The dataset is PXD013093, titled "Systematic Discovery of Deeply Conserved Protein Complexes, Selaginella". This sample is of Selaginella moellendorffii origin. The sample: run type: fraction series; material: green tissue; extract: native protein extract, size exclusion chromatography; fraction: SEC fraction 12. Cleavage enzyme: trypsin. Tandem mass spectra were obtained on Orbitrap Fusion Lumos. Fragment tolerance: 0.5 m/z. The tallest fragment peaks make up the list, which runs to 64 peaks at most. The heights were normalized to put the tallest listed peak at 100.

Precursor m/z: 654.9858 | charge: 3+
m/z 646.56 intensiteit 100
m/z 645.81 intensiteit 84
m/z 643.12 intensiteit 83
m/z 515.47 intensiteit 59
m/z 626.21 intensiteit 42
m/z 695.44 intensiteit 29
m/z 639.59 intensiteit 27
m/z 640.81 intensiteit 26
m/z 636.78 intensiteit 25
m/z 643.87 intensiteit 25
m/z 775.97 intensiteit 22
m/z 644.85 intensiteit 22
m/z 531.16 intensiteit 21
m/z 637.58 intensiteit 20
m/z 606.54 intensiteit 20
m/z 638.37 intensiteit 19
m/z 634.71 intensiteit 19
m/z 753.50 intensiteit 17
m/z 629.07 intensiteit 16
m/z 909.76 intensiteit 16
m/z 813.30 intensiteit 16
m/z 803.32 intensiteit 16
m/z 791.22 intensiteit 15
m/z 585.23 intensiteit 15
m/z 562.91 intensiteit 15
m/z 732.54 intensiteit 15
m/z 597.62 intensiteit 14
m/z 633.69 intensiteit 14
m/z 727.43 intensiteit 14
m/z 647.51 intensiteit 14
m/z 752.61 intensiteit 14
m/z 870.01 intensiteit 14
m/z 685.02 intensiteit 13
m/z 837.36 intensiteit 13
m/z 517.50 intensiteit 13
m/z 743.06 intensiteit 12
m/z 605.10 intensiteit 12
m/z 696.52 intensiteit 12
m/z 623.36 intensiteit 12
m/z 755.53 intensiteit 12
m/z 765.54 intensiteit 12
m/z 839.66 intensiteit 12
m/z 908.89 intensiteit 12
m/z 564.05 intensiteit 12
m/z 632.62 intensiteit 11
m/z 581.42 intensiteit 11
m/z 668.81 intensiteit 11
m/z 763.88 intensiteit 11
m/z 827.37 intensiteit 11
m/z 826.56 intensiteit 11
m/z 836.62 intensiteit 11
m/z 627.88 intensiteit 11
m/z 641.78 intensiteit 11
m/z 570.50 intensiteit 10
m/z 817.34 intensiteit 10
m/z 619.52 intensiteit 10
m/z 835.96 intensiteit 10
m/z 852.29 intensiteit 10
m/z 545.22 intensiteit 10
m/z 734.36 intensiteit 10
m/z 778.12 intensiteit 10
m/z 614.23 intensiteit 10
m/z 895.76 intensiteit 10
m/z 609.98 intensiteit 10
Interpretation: KYEFAISDGGTVNATDFK [confident, 99%]
Modifications: none
Calculated monoisotopic mass: 1961.9371 Da
Error: -0.8 ppm
Explained intensity: 8%
Backbone bonds with an ion: 6 of 17
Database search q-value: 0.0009
Residues whose order the peaks leave open: K1-Y2, E3-S7, D8-V12, D16-K18
Fragment annotation: y11^2+ = 562.91, y5 = 581.42, y6 = 695.44, y6 13C = 696.52, b14^2+ = 727.43, b15^2+ = 778.12, y16^2+ = 836.62